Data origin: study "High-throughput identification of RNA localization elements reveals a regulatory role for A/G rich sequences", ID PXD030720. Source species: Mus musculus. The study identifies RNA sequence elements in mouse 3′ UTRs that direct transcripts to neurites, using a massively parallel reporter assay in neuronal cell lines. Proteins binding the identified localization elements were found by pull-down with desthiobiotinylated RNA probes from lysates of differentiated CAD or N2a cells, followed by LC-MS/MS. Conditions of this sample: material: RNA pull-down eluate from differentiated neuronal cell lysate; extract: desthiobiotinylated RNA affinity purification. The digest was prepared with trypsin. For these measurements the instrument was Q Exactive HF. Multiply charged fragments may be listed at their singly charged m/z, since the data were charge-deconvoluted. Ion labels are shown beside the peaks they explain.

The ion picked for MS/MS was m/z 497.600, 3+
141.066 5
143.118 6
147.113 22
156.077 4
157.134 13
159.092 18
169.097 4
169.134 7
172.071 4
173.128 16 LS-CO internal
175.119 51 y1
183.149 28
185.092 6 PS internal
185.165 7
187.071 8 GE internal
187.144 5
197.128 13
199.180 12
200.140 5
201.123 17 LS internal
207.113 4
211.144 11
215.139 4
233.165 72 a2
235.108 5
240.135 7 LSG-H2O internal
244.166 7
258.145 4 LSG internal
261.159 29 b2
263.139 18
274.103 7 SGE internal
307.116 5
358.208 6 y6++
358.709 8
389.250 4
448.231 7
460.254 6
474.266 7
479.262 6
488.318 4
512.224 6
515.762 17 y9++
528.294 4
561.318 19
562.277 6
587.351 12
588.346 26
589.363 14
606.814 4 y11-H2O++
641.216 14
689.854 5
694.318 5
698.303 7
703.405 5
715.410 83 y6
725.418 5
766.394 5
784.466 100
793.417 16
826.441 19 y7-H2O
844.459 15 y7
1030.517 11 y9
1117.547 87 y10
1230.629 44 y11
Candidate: LFLSGEEPSKLDR (confidence 0.99)
PTMs: none
Molecular formula: C66H107N17O22
Intensity explained: 50%
Bond coverage: 6 of 12
Measured neutral mass: 1489.778 Da